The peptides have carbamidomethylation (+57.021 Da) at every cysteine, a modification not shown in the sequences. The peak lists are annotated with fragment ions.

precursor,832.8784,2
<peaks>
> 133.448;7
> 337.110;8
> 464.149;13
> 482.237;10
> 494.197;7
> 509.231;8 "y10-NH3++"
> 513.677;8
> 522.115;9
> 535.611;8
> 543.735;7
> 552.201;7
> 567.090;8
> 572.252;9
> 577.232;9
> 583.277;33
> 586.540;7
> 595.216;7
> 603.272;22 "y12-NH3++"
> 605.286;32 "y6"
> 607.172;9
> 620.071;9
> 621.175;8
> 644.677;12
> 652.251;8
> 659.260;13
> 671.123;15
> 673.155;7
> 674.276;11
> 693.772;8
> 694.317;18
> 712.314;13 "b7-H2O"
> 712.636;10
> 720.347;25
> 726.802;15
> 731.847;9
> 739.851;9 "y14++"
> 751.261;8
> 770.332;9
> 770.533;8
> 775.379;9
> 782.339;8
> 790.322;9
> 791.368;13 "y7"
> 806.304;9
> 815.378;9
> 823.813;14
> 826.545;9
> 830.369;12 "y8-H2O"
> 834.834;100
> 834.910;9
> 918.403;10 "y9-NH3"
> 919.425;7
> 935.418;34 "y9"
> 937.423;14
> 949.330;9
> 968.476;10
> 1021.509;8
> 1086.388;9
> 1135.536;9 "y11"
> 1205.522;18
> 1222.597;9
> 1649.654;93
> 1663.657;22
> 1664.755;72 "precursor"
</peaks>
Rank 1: EGQQSTVSGWGGTENK, 90%
Modifications: none | Formula: C68H105N21O28 | Precursor mass error: -0.9 ppm | Neutral mass: 1663.742 Da | Order not shown by the fragments: E1-G2, Q3-S5, T6-V7, S8-G9, G11-K16

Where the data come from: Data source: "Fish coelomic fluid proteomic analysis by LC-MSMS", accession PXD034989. Digestion enzyme: trypsin. Instrument used: timsTOF Pro.